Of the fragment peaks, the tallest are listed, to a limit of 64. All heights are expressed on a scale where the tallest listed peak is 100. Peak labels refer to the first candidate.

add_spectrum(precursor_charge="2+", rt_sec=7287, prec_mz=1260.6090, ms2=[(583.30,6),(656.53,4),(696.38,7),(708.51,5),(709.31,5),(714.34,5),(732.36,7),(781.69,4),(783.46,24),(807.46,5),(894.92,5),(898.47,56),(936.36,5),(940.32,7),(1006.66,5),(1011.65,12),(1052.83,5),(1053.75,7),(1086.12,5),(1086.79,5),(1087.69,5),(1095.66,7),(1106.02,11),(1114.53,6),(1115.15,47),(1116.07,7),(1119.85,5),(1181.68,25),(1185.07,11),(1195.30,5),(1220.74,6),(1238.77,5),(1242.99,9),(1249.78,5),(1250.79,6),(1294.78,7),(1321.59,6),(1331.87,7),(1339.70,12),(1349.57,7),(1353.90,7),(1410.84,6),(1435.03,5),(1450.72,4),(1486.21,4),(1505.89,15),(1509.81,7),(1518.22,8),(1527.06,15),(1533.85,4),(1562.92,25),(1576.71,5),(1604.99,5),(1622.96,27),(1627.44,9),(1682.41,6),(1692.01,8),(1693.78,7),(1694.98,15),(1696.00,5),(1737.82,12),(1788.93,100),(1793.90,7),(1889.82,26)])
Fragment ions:
m/z 583.30: y5
m/z 696.38: y6
m/z 783.46: y7
m/z 898.47: y8
m/z 1011.65: y9
m/z 1181.68: y11
m/z 1294.78: y12
m/z 1505.89: y14
m/z 1562.92: y15
m/z 1692.01: y16
m/z 1788.93: y17
m/z 1115.15: y21^2
m/z 1195.30: y22^2
m/z 732.36: b6
m/z 1339.70: b12
m/z 1509.81: b14
m/z 1622.96: b15
m/z 1737.82: b16
m/z 714.34: b6-18
m/z 1321.59: b12-18
m/z 1604.99: b15-18
Match: MC[Carbamidomethyl]PIETPEGPNIGLIN[Deamidated]SLSSYAR
Confidence: good
Other possibilities: MC[Carbamidomethyl]PLETPEGPNIGLIN[Deamidated]SLSSYAR (speculative)
Chemical formula: C108H174N28O37S2
Monoisotopic mass: 2519.2036 Da
Precursor mass error: -0.1 ppm
Share of listed intensity explained: 58%
Bond coverage: 13 of 22
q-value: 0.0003
Precursor neutral mass: 2519.203 Da

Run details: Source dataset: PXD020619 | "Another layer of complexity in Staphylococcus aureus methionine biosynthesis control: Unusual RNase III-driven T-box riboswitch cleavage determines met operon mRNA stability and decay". Sample from Staphylococcus aureus subsp. aureus str. Newman. Experimental condition: strain: Newman; material: cells; medium: chemically defined medium without methionine; treatment: methionine addition after methionine deprivation; dose: 10 mM methionine; time: 240 min after methionine addition; method: Orbitrap Elite, label-free. Cleavage enzyme: trypsin. Peptides were fragmented with CID. Fragment tolerance: 0.5 m/z.